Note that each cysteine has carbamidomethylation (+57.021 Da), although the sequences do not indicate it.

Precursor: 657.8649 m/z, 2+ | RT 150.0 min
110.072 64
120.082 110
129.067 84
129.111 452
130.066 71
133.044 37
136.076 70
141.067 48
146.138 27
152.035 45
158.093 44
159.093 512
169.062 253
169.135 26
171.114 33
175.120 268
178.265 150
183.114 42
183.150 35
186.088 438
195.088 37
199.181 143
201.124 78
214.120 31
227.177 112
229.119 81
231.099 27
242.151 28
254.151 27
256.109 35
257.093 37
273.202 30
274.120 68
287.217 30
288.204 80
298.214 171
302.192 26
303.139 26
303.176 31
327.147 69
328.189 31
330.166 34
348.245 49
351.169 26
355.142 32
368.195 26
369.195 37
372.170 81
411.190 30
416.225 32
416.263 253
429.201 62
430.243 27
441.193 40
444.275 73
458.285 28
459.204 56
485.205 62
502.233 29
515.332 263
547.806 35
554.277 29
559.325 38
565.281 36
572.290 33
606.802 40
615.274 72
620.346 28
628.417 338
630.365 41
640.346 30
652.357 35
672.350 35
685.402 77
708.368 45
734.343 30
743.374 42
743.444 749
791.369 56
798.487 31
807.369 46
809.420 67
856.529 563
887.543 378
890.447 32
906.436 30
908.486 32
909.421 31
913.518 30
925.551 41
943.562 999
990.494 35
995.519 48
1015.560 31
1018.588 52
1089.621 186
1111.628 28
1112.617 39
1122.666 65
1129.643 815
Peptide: GQWSLDLVQIR [99%]
Theoretical neutral mass: 1313.7092 Da
Precursor mass error: +4.6 ppm
Backbone bonds with an ion: 9 of 10
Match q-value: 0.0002
Order not shown by the fragments: G1-Q2
Explained peaks:
175.12 y1
288.20 y2
416.26 y3
515.33 y4
628.42 y5
743.44 y6
856.53 y7
943.56 y8
1129.64 y9
186.09 b2
372.17 b3
459.20 b4
572.29 b5
925.55 y8-18
1111.63 y9-18
1112.62 y9-17
620.35 y10-18^2
169.06 b2-17
355.14 b3-17
441.19 b4-18
554.28 b5-18
158.09 a2
183.11 internal SL-18
201.12 internal SL
229.12 internal LD
242.15 internal QI
256.11 internal WS-18
274.12 internal WS
328.19 internal DLV
502.23 internal WSLD
159.09 imm W

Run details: Sample organism: Rhizobium etli CFN 42. The sample: strain: CFN42; material: bacteroids from root nodules; setting: symbiosis with Phaseolus vulgaris; time: 18 days post-inoculation. For digestion, trypsin was used. Fragmentation: HCD; instrument: LTQ.